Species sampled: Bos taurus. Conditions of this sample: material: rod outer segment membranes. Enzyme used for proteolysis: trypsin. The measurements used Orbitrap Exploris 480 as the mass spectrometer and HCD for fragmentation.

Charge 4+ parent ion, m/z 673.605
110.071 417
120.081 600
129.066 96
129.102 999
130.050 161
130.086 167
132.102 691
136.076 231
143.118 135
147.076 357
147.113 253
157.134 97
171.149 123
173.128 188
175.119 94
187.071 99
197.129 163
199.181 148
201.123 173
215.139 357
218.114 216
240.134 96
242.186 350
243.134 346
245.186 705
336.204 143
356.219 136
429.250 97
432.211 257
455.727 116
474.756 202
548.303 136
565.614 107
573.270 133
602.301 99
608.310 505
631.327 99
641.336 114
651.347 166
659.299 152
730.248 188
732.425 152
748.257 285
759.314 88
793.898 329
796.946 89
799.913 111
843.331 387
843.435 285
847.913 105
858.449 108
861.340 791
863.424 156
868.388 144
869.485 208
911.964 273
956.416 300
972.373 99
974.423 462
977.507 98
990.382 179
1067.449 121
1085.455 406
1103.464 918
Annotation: 110.071 imm. H, 120.081 imm. F, 129.102 y1-H2O, 130.086 y1-NH3, 147.113 y1, 429.250 y4-H2O, 432.211 b7(2+), 548.303 y5, 608.310 b16(3+), 631.327 b11(2+), 732.425 y7, 799.913 y15-H2O(2+), 858.449 y16(2+), 863.424 b7, 869.485 y8, 911.964 b16(2+)
Hits:
#1 VIH[+57.0215]DHFGIVEGLM[+15.9949]TTVHAITATQK [very weak]
#2 VIHDH[+57.0215]FGIVEGLM[+15.9949]TTVHAITATQK [very weak]
Neutral mass: 2690.391 Da